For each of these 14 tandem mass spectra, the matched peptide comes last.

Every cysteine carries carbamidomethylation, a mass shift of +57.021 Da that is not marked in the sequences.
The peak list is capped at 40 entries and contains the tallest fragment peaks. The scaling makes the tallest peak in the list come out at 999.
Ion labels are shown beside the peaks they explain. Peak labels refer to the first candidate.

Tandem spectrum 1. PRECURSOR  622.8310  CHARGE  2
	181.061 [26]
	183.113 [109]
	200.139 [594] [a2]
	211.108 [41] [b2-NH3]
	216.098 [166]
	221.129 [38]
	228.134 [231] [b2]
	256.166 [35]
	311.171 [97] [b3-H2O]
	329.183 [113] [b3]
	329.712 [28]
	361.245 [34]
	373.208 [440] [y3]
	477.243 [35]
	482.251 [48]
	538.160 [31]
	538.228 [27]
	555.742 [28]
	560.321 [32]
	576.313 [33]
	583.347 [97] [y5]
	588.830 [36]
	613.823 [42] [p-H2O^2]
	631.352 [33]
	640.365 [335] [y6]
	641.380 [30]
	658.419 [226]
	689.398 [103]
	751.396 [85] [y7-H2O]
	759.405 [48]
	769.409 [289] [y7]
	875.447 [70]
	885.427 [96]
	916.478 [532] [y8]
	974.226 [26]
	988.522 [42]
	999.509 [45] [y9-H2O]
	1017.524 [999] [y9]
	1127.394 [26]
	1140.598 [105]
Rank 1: NLTFEGPLPEK
Match confidence: secure, 99%
Lower-ranked matches: none
Monoisotopic mass: 1243.6449 Da | Intensity explained: 72% | Protein match: Sialate O-acetylesterase (SIAE, Q9HAT2) | Protein positions: 401-411

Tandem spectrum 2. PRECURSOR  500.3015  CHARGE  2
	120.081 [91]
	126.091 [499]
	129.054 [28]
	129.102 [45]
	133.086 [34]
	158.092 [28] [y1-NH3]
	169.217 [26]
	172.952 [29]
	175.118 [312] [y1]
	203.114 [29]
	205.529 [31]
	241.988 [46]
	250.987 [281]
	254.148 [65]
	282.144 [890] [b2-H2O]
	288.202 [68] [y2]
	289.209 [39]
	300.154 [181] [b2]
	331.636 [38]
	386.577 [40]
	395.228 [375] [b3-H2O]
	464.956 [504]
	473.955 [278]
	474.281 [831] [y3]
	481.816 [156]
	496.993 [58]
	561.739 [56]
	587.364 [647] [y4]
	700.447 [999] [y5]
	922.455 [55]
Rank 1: (ac)-EKLIWLR
Match confidence: secure, 98%
Lower-ranked matches: none
Monoisotopic mass: 998.5913 Da | Intensity explained: 64% | Protein match: E3 ubiquitin-protein ligase TRIM23 (TRIM23, P36406) | Protein positions: 316-322

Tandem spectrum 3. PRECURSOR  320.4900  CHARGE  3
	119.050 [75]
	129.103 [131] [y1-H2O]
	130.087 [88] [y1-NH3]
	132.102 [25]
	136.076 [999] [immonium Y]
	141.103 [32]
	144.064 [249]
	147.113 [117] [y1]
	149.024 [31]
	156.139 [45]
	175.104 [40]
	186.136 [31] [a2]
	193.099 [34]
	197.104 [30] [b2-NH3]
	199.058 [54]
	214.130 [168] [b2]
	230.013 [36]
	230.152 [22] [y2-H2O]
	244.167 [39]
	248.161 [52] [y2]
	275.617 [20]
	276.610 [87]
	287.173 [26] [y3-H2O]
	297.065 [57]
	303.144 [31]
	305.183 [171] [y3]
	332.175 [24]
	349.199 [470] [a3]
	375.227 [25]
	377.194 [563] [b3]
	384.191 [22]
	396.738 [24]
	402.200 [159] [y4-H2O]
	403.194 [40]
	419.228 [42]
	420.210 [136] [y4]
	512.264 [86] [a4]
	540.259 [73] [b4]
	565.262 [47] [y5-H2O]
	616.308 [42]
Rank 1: RGYYN(deam)GTK
Match confidence: probable, 90%
Lower-ranked matches: none
Monoisotopic mass: 958.4508 Da | Intensity explained: 76% | Protein match: Peptidyl-prolyl cis-trans isomerase-like 1 (PPIL1, Q9Y3C6) | Protein positions: 45-52

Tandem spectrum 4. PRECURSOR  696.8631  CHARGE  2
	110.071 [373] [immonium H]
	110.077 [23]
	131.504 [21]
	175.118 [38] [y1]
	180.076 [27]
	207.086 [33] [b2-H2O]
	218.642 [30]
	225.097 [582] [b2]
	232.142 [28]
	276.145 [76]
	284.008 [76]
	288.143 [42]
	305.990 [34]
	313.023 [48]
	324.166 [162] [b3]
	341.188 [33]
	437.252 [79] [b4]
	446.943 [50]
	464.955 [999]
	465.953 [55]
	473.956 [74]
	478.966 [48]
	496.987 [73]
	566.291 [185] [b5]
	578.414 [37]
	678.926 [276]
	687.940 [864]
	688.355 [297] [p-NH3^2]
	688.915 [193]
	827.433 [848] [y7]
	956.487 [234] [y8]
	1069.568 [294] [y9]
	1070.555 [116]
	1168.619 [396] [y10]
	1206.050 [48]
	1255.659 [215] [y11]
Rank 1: HSVLEPEANQIR
Match confidence: secure, 99%
Lower-ranked matches: none
Monoisotopic mass: 1391.7157 Da | Intensity explained: 53% | Protein match: E3 ubiquitin-protein ligase TRIM23 (TRIM23, P36406) | Protein positions: 216-227

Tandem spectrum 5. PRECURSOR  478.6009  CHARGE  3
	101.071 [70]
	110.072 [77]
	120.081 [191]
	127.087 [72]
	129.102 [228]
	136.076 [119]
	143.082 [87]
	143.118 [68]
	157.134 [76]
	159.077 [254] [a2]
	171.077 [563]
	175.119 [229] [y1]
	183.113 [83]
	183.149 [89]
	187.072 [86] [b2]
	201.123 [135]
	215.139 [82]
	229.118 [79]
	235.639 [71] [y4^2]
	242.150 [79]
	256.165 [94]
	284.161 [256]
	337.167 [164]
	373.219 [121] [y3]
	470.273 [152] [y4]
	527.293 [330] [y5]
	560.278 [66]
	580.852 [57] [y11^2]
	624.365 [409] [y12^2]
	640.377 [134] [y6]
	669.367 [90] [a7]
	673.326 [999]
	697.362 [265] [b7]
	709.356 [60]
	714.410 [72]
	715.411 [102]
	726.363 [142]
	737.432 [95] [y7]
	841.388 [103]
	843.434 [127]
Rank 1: N(deam)ASGRPLPLGPPTR
Match confidence: secure, 99%
Lower-ranked matches: none
Monoisotopic mass: 1432.7787 Da | Intensity explained: 35% | Protein match: Growth/differentiation factor 10 (GDF10, P55107) | Protein positions: 156-169

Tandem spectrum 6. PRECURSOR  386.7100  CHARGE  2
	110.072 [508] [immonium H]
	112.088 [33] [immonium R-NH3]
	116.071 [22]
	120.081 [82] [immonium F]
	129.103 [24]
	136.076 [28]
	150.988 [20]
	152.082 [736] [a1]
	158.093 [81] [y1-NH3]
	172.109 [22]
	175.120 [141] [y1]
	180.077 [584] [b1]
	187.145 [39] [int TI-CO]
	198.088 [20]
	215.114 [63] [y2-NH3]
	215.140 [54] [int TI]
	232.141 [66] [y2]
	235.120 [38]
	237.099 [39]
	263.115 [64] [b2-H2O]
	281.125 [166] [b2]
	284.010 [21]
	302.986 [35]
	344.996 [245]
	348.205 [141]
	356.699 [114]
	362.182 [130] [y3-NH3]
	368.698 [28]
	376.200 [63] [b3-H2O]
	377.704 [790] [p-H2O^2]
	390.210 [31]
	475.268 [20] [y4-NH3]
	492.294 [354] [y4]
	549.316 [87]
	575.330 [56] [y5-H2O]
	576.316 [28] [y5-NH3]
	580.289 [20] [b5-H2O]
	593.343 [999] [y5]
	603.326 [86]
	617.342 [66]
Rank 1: (ac)-HTIFGR
Match confidence: probable, 95%
Lower-ranked matches: none
Monoisotopic mass: 771.4028 Da | Intensity explained: 83%

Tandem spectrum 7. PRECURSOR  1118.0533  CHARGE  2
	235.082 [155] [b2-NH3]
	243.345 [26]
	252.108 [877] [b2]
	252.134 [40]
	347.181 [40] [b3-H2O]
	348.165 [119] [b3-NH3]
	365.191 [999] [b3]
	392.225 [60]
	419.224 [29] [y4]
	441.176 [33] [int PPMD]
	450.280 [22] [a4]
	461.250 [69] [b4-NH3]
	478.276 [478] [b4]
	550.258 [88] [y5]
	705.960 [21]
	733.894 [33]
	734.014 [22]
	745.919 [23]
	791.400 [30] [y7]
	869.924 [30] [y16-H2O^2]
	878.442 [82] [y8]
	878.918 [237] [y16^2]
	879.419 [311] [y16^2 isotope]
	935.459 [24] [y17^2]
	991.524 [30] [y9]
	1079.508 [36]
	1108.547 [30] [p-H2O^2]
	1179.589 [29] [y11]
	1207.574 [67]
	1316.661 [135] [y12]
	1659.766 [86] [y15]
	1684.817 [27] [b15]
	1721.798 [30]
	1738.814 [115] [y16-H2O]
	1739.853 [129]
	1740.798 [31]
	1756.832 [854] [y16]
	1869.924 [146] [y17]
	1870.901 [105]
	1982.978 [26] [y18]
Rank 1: NHILPPMDHSTISLQMGTNK as its M+1 isotope
Match confidence: probable, 90%
Lower-ranked matches: none
Monoisotopic mass: 2233.0984 Da | Intensity explained: 89% | Protein match: Calponin-2 (CNN2, Q99439) | Protein positions: 195-214

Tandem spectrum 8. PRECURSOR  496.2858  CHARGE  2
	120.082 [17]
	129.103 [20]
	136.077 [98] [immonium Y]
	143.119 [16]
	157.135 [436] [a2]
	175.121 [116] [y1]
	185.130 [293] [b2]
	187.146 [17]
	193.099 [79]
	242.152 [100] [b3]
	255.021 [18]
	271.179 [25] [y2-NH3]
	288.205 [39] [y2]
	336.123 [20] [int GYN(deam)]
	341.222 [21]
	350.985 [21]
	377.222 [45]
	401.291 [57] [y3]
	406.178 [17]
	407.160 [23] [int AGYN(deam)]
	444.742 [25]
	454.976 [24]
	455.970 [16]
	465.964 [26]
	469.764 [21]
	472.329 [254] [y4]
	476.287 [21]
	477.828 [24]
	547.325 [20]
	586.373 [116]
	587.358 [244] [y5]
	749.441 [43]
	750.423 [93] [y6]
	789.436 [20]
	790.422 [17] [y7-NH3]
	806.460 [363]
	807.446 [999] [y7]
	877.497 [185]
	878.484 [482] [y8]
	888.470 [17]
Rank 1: LAGYN(deam)ALLR
Match confidence: secure, 99%
Lower-ranked matches: none
Monoisotopic mass: 990.5498 Da | Intensity explained: 73% | Protein match: MBT domain-containing protein 1 (MBTD1, Q05BQ5) | Protein positions: 200-208

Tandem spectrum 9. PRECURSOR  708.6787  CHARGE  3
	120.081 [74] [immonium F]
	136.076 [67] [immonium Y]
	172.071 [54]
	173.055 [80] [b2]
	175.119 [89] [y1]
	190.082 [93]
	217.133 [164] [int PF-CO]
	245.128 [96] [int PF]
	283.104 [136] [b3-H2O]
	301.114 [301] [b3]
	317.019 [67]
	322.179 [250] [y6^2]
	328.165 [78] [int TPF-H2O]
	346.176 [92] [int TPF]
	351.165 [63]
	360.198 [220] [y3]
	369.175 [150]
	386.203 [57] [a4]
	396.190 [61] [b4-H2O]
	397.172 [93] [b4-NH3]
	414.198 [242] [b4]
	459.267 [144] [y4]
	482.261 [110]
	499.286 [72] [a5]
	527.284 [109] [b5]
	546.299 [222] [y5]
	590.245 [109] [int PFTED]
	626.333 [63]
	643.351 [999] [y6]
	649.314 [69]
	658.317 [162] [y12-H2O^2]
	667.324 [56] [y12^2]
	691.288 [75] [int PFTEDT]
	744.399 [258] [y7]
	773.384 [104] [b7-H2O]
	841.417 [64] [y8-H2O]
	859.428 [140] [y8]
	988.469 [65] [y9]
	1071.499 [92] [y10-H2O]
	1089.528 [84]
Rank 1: N(deam)GQLIYTPFTEDTPSVGQR
Match confidence: probable, 95%
Lower-ranked matches: NGQ(deam)LIYTPFTEDTPSVGQR (outside chance, 5%)
These differ only in where the modification sits.
Monoisotopic mass: 2123.0171 Da | Intensity explained: 86% | Protein match: Presenilin-2 (PSEN2, P49810) | Protein positions: 116-134

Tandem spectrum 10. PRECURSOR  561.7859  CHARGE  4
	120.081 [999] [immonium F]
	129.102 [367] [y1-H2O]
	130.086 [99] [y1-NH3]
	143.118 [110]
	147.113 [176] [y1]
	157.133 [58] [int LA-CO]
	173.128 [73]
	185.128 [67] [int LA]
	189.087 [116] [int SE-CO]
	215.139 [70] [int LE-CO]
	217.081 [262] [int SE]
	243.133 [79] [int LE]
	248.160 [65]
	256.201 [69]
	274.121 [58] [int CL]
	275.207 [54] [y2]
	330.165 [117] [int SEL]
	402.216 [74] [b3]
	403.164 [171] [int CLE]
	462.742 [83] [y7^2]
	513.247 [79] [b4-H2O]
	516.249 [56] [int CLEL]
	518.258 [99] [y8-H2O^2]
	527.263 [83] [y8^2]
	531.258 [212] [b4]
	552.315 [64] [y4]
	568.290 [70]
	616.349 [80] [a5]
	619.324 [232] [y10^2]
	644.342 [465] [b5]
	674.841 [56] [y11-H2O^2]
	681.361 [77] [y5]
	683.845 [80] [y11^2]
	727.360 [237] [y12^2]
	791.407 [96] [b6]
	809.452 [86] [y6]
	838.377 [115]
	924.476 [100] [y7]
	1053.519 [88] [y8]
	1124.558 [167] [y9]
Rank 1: KCLELFSELAEDKENYKK
Match confidence: secure, 99%
Lower-ranked matches: none
Monoisotopic mass: 2243.1144 Da | Intensity explained: 91% | Protein match: Heat shock protein HSP 90-beta (HSP90AB1, P08238) | Protein positions: 411-428

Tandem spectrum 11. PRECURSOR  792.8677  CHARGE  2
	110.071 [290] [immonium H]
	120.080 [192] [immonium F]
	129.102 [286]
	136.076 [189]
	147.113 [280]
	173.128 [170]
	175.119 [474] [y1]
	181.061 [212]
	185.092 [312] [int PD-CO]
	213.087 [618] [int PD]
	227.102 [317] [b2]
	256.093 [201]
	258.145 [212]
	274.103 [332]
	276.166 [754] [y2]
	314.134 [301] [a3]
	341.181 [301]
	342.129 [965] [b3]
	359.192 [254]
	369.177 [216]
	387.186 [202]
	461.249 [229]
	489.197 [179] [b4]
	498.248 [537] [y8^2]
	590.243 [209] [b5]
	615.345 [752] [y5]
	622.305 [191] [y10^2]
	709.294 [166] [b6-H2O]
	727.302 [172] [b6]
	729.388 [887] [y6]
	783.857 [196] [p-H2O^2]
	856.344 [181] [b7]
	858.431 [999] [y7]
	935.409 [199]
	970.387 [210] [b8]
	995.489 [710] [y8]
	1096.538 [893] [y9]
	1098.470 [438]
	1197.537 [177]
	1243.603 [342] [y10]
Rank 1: (ac)-SPDFTHENPLETR
Match confidence: secure, 99%
Lower-ranked matches: none
Monoisotopic mass: 1583.7216 Da | Intensity explained: 74% | Protein match: Sodium/potassium-transporting ATPase subunit alpha-4 (ATP1A4, Q13733) | Protein positions: 236-248

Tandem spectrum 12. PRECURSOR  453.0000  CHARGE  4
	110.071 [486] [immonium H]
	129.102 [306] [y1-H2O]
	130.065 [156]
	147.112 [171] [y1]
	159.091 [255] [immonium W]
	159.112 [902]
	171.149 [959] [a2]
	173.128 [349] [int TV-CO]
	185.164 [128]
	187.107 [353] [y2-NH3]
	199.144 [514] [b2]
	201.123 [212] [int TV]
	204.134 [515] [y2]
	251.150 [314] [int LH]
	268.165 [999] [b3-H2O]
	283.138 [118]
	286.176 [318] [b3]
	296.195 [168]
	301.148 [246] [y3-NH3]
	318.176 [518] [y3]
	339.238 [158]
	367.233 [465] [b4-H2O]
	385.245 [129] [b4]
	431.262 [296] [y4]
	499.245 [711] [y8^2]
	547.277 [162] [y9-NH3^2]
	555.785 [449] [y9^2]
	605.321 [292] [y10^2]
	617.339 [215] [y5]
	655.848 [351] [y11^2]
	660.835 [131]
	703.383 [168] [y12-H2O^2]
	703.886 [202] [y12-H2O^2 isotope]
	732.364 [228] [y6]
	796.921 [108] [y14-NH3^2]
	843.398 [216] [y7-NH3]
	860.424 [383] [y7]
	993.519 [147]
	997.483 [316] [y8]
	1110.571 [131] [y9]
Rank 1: VVSVLTVLHQDWLNGK as its M+1 isotope
Match confidence: probable, 90%
Lower-ranked matches: none
Monoisotopic mass: 1806.9992 Da | Intensity explained: 86%

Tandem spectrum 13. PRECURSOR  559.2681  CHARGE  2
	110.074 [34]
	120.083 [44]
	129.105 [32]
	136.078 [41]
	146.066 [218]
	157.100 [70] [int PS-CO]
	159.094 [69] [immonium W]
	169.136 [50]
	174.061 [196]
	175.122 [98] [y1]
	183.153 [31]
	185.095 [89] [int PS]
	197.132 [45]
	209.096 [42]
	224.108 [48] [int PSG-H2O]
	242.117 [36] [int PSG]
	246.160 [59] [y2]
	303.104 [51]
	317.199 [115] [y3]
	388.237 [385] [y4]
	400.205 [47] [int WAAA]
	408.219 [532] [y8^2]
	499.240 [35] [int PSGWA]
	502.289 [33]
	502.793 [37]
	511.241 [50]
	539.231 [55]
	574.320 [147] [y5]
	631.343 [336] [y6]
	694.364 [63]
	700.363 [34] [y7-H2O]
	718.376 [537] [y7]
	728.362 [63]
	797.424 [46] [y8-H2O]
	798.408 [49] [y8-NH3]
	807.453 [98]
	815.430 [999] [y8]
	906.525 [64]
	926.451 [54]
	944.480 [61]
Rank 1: (carb)-MQPSGWAAAR
Match confidence: secure, 99%
Lower-ranked matches: none
Monoisotopic mass: 1116.5135 Da | Intensity explained: 73% | Protein match: Protein mono-ADP-ribosyltransferase PARP16 (PARP16, Q8N5Y8) | Protein positions: 1-10

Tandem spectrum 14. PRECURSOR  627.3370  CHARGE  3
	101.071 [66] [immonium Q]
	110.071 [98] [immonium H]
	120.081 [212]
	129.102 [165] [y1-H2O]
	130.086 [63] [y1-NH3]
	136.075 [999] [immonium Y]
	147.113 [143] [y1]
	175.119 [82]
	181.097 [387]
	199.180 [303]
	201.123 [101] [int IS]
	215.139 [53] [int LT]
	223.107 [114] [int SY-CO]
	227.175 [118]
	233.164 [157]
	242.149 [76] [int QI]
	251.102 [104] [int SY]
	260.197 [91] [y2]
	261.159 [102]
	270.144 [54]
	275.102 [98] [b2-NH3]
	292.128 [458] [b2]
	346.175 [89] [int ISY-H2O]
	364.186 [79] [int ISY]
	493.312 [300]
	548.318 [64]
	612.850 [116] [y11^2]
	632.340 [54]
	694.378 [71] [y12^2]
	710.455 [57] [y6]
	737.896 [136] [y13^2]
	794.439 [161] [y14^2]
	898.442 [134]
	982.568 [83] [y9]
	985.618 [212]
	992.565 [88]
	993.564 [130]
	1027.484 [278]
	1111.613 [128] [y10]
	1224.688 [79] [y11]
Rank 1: YQISYLENSAHLTVLK as its M+1 isotope
Match confidence: probable, 90%
Lower-ranked matches: none
Monoisotopic mass: 1877.9887 Da | Intensity explained: 58% | Protein match: Titin (TTN, Q8WZ42) | Protein positions: 9126-9141

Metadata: In terms of species, the sample is from Homo sapiens. Protein cleavage by trypsin. MS/MS fragmentation: HCD.